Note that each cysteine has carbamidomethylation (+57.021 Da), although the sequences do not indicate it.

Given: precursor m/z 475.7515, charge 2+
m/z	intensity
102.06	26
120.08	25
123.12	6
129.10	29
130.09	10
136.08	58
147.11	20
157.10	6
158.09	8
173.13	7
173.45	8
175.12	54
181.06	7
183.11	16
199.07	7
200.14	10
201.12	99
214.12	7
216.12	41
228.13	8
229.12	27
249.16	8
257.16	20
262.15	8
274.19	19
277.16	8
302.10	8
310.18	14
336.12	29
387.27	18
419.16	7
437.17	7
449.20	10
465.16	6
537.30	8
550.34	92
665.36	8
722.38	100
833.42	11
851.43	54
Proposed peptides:
- VEGDYIVR 99%
Mods: none
Theoretical neutral mass: 949.4869 Da
Precursor mass error: +1.6 ppm
Share of listed intensity explained: 72%
Taxon: Fusobacterium nucleatum
Fragment annotation: 102.06 -> Imm-E | 136.08 -> Imm-Y | 158.09 -> y1-17 | 175.12 -> y1 | 201.12 -> a2 | 229.12 -> b2 | 249.16 -> int(YI-28) | 257.16 -> y2-17 | 274.19 -> y2 | 277.16 -> int(YI) | 302.10 -> int(EGD) | 336.12 -> int(GDY) | 387.27 -> y3 | 449.20 -> int(GDYI) | 465.16 -> int(EGDY) | 550.34 -> y4 | 665.36 -> y5 | 722.38 -> y6 | 833.42 -> y7-18 | 851.43 -> y7

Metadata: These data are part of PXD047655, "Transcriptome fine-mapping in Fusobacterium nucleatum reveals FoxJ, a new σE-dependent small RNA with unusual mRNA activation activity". Source species: Fusobacterium nucleatum subsp. nucleatum ATCC 23726. Sample conditions: strain: ATCC 23726; material: cells; genome: NZ_CP028109.1. Digestion was done with trypsin. Instrument used: Orbitrap Fusion. Fragmentation used: HCD.